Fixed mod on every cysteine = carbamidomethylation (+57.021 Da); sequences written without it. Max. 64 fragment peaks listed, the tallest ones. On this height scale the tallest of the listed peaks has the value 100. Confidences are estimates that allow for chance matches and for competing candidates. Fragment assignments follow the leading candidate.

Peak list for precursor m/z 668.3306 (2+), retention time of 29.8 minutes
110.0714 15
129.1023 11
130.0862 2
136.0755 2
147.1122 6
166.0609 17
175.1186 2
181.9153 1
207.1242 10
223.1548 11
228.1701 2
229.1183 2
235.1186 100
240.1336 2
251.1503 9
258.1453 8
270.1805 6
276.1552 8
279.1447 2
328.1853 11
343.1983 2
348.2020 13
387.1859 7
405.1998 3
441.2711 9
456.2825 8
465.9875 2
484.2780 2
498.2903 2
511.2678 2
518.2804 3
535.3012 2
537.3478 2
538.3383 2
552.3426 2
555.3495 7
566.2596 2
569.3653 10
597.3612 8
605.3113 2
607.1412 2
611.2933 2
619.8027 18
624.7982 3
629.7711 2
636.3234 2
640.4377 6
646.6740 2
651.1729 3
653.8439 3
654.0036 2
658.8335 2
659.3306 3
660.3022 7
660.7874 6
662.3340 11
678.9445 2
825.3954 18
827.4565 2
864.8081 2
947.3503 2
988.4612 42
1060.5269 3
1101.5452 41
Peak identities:
- y(1) +K, 147.1122
- y(2) +E, 276.1552
- y(3) +E, 405.1998
- y(4) +L, 518.2804
- y(5) +S, 605.3113
- y(6) +G, 662.3340
- y(7) +Y, 825.3954
- y(8) +Y, 988.4612
- y(9) +I, 1101.5452
- y(10)^2 +H, 619.8027
- b(2) +PH, 235.1186
- b(3) +I, 348.2020
- b(4) +Y, 511.2678
- y(1)-H2O, 129.1023
- y(1)-NH3, 130.0862
- y(2)-H2O, 258.1453
- y(3)-H2O, 387.1859
- y(10)-NH3^2, 611.2933
- a(2), 207.1242
- parent-H2O^2, 659.3306
- int. HI-CO, 223.1548
- int. HI, 251.1503
- immonium H, 110.0714
- immonium Y, 136.0755
Match: PHIYYGSLEEK
Reliability: secure, 99%
Mods: none
Formula: C62H90N14O19
Monoisotopic mass: 1334.6507 Da
Precursor error: -3.0 ppm
Explained intensity: 69%
Bonds covered: 10 of 10
Species: Homo sapiens
Stretches of unproven order: none

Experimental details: The sample under study is from Homo sapiens. The digest was prepared with trypsin. Acquired with HCD fragmentation.